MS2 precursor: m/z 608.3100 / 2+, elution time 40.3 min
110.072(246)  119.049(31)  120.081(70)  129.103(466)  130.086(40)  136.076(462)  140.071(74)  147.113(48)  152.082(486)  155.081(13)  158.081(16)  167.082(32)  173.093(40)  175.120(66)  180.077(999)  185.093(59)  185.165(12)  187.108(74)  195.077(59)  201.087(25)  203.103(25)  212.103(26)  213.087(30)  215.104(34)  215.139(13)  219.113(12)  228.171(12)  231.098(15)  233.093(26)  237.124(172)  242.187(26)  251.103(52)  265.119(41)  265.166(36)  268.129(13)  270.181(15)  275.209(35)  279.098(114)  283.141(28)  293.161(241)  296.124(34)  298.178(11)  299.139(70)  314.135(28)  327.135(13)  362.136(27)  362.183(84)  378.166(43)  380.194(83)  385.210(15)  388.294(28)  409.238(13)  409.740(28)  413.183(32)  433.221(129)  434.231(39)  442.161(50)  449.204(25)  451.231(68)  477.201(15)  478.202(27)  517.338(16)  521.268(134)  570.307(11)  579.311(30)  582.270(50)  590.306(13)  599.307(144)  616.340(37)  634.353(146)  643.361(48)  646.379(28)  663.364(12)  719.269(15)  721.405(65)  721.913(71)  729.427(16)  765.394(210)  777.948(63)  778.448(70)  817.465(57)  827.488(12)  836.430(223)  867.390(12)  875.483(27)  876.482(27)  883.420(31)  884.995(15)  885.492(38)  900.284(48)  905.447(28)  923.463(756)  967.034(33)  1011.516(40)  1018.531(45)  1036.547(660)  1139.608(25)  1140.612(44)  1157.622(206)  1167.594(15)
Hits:
- [Acetyl]-HLSAMLSSTAR [almost certain]
Chemical formula: C50H86N16O17S
Calculated monoisotopic mass: 1214.6078 Da
Mass error: -1.9 ppm
Intensity explained: 57%
Cleavages seen: 7 of 10
Organism: Homo sapiens
Annotated peaks:
- 175.12: y1 +R
- 521.27: y5
- 634.35: y6 +L
- 765.39: y7 +M
- 836.43: y8 +A
- 923.46: y9 +S
- 1036.55: y10 +L
- 180.08: b1 +[Acetyl]-H
- 293.16: b2 +L
- 380.19: b3 +S
- 451.23: b4 +A
- 582.27: b5 +M
- 616.34: y6-H2O
- 905.45: y9-H2O
- 1018.53: y10-H2O
- 362.18: b3-H2O
- 433.22: b4-H2O
- 152.08: a1
- 265.17: a2
- 599.31: prec-H2O(2+)
- 155.08: internal TA-H2O
- 173.09: internal TA
- 110.07: imm H

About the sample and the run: The sample was prepared from Homo sapiens. Enzyme used for proteolysis: trypsin. MS2 fragmentation method: HCD.